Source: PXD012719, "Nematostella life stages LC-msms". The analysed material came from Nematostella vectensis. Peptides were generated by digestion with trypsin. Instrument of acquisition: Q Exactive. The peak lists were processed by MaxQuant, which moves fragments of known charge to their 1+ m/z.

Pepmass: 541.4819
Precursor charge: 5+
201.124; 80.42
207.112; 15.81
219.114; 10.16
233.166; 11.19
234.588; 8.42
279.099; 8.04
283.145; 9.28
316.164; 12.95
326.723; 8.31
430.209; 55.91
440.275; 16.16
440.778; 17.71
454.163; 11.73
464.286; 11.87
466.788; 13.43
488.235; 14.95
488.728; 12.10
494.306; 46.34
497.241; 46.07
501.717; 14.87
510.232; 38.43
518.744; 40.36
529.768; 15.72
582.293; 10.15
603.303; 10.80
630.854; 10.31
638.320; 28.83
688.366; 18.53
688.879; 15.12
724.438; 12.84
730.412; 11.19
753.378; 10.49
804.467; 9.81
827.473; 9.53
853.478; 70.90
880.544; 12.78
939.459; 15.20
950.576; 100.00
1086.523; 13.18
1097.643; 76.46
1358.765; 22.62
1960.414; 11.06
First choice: FSVDSFKQFLEDYFAGSLKPHIK
Probability correct: 90%
Chemical formula: C129H187N29O35 | Mass error: -0.5 ppm | Share of listed intensity explained: 36% | Bonds covered: 8 of 22 | From protein: Protein disulfide-isomerase (NEMVEDRAFT_v1g218982, A7SXD7) | Location: 329-351 | Taxon: Nematostella vectensis | Measured neutral mass: 2702.373 Da | Residues whose order the peaks leave open: F1-Q8, L10-E11, G16-K19, P20-K23
Assigned peaks: a2 (207.112); b3-H2O (316.164); y8++ (440.275); y8++ iso1 (440.778); y9-H2O++ (466.788); y4 (494.306); y11++ (630.854); y12++ (688.366); b8 (939.459); y9 (950.576); b9 (1086.523); y10 (1097.643)